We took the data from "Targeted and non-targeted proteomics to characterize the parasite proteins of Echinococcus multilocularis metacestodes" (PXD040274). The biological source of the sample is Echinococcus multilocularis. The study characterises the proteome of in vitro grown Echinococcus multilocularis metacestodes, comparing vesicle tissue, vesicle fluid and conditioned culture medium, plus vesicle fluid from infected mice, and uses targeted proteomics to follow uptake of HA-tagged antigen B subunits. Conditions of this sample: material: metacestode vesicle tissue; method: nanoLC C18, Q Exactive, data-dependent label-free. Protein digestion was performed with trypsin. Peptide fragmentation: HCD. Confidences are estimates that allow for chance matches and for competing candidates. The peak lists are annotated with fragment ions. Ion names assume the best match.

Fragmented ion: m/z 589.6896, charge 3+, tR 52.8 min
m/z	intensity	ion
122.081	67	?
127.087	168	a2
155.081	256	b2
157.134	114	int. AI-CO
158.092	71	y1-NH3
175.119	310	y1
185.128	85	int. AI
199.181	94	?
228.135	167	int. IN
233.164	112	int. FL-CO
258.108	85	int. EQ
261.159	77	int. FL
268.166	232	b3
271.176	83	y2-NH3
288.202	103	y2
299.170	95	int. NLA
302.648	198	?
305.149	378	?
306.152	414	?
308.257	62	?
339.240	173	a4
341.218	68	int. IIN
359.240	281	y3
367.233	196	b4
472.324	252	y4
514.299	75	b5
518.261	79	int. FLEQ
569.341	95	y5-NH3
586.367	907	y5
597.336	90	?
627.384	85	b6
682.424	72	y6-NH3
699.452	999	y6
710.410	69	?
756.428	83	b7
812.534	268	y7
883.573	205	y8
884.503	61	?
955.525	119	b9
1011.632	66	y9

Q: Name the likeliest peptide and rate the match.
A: GPLVFLEQAIINLALR
P(correct): 99%

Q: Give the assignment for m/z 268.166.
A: The ion b3 gives the peak at m/z 268.166; it corresponds to the first 3 residues (GPL), charge 1+.

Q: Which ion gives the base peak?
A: Peak at m/z 699.452, assigned y6: the last 6 residues (INLALR), charge 1+.

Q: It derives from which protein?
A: serine--tRNA ligase (EmuJ_001197300, A0A068XUU2), residues 198 to 213.